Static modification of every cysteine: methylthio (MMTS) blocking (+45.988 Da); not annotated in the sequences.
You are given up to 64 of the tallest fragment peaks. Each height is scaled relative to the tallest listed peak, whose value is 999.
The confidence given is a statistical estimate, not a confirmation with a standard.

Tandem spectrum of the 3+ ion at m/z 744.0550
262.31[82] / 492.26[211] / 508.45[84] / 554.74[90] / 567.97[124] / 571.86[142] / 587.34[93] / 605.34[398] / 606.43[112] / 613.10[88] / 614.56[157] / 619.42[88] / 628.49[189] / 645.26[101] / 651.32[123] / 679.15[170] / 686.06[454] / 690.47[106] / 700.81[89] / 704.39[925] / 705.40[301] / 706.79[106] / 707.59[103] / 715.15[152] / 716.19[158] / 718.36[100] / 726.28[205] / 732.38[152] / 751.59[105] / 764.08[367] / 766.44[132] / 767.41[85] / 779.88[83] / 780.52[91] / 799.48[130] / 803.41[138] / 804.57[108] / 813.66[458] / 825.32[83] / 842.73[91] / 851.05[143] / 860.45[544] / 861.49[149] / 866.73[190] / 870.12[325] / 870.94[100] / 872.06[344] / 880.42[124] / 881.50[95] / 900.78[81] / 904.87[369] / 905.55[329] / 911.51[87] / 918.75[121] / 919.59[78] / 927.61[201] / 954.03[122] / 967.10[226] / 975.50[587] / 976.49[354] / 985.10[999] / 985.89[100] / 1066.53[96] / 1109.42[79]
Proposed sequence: FNPATHVIFDLDGVVLDTEK (confidence 99%)
Elemental formula: C102H156N24O32 | Theoretical neutral mass: 2229.1317 Da | Matched intensity: 56% | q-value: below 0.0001 | Protein match: Pseudouridine-5'-phosphatase (BEMITA_LOCUS5343, A0A9P0A839) | Location: 23-42 | Species: Bemisia tabaci | Precursor neutral mass: 2229.143 Da
Annotation: 492.26 y4; 571.86 b10^2; 587.34 y5-H2O; 605.34 y5; 606.43 y5 isotope; 628.49 b11^2; 686.06 b12^2; 704.39 y6; 705.40 y6 isotope; 732.38 y13^2; 764.08 b14^2; 803.41 y7; 813.66 b15^2; 860.45 y8; 861.49 y8 isotope; 870.12 b16^2; 880.42 b8; 927.61 b17^2 or y17-H2O^2; 975.50 y9; 976.49 y9 isotope; 985.10 y18^2

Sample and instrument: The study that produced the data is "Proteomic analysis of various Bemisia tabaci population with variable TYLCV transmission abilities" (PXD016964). The sample was sourced from Bemisia tabaci. Experimental condition: material: whole adult insects; medium: cotton seedlings. The protease here was trypsin. The data come from LTQ Orbitrap Velos. Fragment m/z values are accurate only to about 0.5.